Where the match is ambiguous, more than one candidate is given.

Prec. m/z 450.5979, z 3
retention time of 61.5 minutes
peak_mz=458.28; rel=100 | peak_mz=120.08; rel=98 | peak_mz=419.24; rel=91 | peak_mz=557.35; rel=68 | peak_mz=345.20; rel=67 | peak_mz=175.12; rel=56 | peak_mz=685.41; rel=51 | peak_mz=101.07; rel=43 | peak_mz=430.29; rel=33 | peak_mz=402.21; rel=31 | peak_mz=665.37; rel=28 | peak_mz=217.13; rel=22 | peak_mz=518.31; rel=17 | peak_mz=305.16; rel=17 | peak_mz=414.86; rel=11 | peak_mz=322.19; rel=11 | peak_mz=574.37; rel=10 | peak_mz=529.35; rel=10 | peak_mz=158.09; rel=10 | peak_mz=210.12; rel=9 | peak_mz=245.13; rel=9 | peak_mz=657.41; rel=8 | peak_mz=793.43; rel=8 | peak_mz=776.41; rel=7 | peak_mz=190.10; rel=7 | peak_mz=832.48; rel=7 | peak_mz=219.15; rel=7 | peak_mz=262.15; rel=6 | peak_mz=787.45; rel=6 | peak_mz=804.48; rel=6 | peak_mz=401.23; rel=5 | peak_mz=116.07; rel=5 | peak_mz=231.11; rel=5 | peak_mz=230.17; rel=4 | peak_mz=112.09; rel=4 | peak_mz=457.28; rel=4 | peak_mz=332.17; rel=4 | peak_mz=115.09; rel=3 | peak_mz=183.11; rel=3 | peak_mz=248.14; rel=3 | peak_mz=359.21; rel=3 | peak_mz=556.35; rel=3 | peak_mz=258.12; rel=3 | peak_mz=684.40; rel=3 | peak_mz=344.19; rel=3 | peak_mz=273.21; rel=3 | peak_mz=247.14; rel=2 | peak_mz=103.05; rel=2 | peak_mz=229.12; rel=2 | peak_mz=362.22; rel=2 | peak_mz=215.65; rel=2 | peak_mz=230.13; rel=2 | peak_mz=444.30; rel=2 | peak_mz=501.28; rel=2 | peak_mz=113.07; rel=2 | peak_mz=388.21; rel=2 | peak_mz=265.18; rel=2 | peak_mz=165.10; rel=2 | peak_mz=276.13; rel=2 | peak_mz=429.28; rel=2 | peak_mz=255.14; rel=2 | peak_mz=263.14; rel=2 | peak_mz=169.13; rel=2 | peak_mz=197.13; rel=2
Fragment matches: y1 175.12, y2 322.19, y3 419.24, y3++ 210.12, y4 518.31, y5 665.37, y6 793.43, b1 345.20, b2 458.28, b3 557.35, b4 685.41, b5 832.48, y1-NH3 158.09, y2-NH3 305.16, y3-H2O 401.23, y3-NH3 402.21, y4-NH3 501.28, y6-NH3 776.41, a2 430.29, a3 529.35, a4 657.41, a5 804.48, internal VP-CO 169.13, internal VP 197.13, internal PF-CO 217.13, internal FV-CO 219.15, internal PF 245.13, internal FV 247.14, internal QF-CO 248.14, internal QF 276.13, internal FVP 344.19, immonium Q 101.07, immonium R-NH3 112.09, immonium F 120.08, intact tag 230.17
Candidates: {"[+229.1629]-DIVQFVPFR": "99%"}
Modifications: a TMT 6/10/11-plex tag on the N-terminus
Molecular formula: C62[13C]4H101N14[15N]O15
Theoretical neutral mass: 1348.7706 Da
Intensity explained: 89%
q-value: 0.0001
Neutral mass: 1348.772 Da
Order not fixed by the main ion series: none

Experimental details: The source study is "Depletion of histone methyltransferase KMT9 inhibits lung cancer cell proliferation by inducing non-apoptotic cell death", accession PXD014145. Sample source (organism): Homo sapiens. Sample details: strain: A549; material: cells; time: 3 days after transfection; medium: DMEM with 10% fetal calf serum; mixed conditions: siControl and siKMT9alpha knock-down, 4 replicates each. Digestion of the proteins employed trypsin. Fragmentation: HCD; instrument: Q Exactive.